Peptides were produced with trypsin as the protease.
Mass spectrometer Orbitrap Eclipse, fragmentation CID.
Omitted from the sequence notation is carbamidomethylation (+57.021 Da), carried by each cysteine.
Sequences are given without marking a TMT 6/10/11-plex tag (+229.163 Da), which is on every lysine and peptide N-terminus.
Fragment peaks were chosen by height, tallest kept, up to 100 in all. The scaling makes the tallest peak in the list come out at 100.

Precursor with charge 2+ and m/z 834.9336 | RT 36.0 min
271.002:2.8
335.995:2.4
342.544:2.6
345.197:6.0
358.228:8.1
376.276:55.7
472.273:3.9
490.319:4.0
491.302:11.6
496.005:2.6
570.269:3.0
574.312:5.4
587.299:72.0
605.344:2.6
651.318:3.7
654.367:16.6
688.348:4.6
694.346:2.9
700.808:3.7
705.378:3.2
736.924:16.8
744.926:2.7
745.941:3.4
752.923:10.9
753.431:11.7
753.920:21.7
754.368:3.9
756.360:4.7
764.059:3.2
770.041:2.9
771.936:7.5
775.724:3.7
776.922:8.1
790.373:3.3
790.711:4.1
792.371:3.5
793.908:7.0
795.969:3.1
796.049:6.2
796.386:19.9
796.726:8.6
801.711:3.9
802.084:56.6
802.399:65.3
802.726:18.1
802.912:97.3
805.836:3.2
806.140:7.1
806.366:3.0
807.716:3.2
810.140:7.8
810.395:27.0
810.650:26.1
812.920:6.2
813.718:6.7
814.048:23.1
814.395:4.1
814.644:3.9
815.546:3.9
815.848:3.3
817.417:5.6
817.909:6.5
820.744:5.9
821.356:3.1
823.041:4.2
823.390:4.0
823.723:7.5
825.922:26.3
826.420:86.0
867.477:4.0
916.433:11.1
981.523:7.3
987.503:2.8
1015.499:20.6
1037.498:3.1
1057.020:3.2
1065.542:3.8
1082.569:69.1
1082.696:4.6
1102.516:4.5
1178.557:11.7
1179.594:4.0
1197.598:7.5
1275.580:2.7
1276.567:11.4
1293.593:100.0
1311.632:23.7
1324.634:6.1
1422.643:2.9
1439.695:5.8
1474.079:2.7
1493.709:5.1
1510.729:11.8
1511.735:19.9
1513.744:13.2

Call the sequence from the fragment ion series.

Converting the precursor at m/z 834.9336 (2+) to neutral mass gives 1667.853 Da.

y ladder, starting at 19.018 for water plus a proton, read from the C-terminus:
y1 376.276: +357.258 = K(+229.16)
y2 491.302: +115.026 = D
y3 654.367: +163.065 = Y
y4 753.431: +99.064 = V
y5 867.477: +114.046 = N
y6 981.523: +114.046 = N
y7 1082.569: +101.046 = T
y8 1197.598: +115.029 = D
y9 1311.632: +114.034 = N
Between the last y ion and the whole peptide (MH+): 357.23 = Q with the terminal +229.16

Beginning at a proton (1.007), read the b ions from the N-terminus:
b1 358.228: +357.221 = Q with the terminal +229.16
b2 472.273: +114.045 = N
b3 587.299: +115.026 = D
b4 688.348: +101.049 = T
b5 802.399: +114.051 = N
b6 916.433: +114.034 = N
b7 1015.499: +99.066 = V
b8 1178.557: +163.058 = Y
b9 1293.593: +115.036 = D
How far from the last b ion to MH+ minus water? 357.26 = K(+229.16)

The peptide assignment is QNDTNNVYDK, for which the calculated mass is 1667.852 Da.

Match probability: 99%
Fragment matches: 358.228 -> b1, 376.276 -> y1, 472.273 -> b2, 491.302 -> y2, 570.269 -> b3-NH3, 587.299 -> b3, 654.367 -> y3, 688.348 -> b4, 753.431 -> y4, 802.399 -> b5, 825.922 -> precursor-H2O++, 826.420 -> precursor-NH3++, 867.477 -> y5, 916.433 -> b6, 981.523 -> y6, 987.503 -> a7, 1015.499 -> b7, 1065.542 -> y7-NH3, 1082.569 -> y7, 1178.557 -> b8, 1179.594 -> y8-H2O, 1197.598 -> y8, 1275.580 -> b9-H2O, 1276.567 -> b9-NH3, 1293.593 -> b9, 1311.632 -> y9